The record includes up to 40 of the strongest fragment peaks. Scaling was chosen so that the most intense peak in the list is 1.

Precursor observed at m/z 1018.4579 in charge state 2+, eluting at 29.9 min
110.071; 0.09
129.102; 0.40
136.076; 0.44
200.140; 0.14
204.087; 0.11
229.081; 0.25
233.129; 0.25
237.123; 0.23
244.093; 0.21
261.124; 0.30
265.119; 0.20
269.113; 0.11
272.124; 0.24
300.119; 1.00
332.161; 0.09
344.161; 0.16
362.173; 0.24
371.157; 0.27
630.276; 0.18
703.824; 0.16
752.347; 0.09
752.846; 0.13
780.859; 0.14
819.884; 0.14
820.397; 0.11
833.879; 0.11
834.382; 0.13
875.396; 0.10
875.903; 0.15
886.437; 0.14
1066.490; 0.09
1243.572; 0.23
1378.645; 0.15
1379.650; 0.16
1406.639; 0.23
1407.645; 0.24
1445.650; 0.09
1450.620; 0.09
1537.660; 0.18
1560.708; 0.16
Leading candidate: (+42.01)-ADAAKSSGRPMEYPYTYS (prob. 99%)
Error: +1.0 ppm; Explained intensity: 79%; Protein match: Uncharacterized protein LOC103511547 (LOC103511547, A0A1S4EEK5); Protein positions: 2-19; Observed mass: 2034.901 Da; Stretches of unproven order: A1-D2, S7-R9, P10-E12, Y17-S18
Peak annotations: 136.076 is immonium Y | 200.140 is AK internal | 229.081 is b2 | 233.129 is YP-CO internal | 237.123 is YT-CO internal | 261.124 is YP internal | 265.119 is YT internal | 269.113 is y2 | 272.124 is a3 | 300.119 is b3 | 344.161 is PYT-H2O internal | 362.173 is PYT internal | 371.157 is b4 | 630.276 is y5 | 703.824 is b13^2 | 752.347 is b14^2 | 752.846 is b14^2 isotope | 833.879 is b15^2 | 834.382 is b15^2 isotope | 875.396 is b16-H2O^2 | 875.903 is b16-H2O^2 isotope | 886.437 is b9 | 1243.572 is b12 | 1378.645 is a13 | 1379.650 is a13 isotope | 1406.639 is b13 | 1407.645 is b13 isotope | 1450.620 is y12 | 1537.660 is y13

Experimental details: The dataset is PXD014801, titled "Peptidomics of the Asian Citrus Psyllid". The sample material stems from Diaphorina citri. Digestion protocol: none (no protease). The instrument used was Orbitrap Fusion Lumos.